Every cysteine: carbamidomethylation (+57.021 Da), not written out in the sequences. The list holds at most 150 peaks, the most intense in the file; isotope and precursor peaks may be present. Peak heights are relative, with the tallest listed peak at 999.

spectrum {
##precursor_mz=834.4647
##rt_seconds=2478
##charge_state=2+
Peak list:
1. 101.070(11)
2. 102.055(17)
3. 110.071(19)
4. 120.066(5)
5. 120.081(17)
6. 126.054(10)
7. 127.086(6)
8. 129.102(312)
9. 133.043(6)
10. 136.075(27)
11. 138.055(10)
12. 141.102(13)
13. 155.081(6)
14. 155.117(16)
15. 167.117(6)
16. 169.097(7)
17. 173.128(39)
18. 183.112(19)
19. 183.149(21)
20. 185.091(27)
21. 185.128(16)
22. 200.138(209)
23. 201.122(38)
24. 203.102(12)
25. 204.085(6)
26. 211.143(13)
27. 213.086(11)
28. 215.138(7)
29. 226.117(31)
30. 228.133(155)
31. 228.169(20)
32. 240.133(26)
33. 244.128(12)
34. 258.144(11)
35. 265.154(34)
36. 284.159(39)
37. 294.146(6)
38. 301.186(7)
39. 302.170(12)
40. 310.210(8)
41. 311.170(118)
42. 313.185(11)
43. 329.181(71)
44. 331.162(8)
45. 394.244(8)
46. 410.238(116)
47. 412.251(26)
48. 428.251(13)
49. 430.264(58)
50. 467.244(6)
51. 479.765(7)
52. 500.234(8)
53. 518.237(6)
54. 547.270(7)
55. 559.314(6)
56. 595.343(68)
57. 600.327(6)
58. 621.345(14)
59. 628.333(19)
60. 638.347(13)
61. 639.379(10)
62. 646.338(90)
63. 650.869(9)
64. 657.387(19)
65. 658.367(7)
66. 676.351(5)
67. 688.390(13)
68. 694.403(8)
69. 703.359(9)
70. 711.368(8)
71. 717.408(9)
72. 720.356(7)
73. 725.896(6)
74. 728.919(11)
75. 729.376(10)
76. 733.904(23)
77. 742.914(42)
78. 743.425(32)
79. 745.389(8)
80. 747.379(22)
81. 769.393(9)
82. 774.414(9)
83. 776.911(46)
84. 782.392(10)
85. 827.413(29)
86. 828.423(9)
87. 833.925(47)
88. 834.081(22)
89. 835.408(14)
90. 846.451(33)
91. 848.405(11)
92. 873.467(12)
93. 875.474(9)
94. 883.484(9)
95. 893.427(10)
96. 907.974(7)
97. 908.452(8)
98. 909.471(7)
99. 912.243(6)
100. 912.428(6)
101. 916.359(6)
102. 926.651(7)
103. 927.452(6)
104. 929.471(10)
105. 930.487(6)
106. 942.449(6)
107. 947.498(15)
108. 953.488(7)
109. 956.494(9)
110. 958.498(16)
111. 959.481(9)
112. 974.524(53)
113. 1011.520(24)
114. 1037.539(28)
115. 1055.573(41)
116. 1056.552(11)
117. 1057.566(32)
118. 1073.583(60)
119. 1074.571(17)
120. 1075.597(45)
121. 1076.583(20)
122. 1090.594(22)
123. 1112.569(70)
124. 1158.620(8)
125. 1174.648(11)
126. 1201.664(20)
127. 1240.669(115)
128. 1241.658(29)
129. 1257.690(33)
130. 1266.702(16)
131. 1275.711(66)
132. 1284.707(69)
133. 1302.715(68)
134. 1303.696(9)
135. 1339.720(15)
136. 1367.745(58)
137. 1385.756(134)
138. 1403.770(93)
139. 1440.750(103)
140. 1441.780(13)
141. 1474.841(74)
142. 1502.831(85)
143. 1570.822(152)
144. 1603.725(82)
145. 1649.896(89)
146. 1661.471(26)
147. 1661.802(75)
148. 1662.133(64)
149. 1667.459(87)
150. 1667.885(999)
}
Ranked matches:
1. NITVKTESTVKTTVF - 99%
Calculated mass: 1666.9142 Da
Error: +0.4 ppm
Matched intensity: 36%
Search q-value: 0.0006
Order not fixed by the main ion series: N1-I2, E7-S8
Matched peaks:
  102.055 immonium E
  120.081 immonium F
  200.138 a(2)+
  228.133 b(2)+
  265.154 y(2)+
  284.159 internal TTV-H2O
  301.186 a(3)+
  302.170 internal TTV
  311.170 b(3)-H2O+
  329.181 b(3)+
  410.238 b(4)-H2O+
  428.251 b(4)+
  430.264 internal TVKT
  467.244 y(4)+
  595.343 y(5)+
  639.379 b(6)-H2O+
  657.387 b(6)+
  694.403 y(6)+
  742.914 b(14)-H2O++
  743.425 b(14)-NH3++
  769.393 b(7)-NH3+
  873.467 b(8)+
  956.494 b(9)-H2O+
  974.524 b(9)+
  1011.520 y(9)+
  1055.573 b(10)-H2O+
  1056.552 b(10)-NH3+
  1073.583 b(10)+
  1112.569 y(10)+
  1201.664 b(11)+
  1240.669 y(11)+
  1284.707 b(12)-H2O+
  1302.715 b(12)+
  1339.720 y(12)+
  1385.756 b(13)-H2O+
  1403.770 b(13)+
  1474.841 a(14)+
  1502.831 b(14)+

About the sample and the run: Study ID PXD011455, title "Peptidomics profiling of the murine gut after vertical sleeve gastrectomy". The sample was prepared from Mus musculus. Sample details: extract: 80% acetonitrile supernatant, HLB solid phase extraction, reduced and alkylated peptides. The samples were not digested with a protease. The data come from Q Exactive.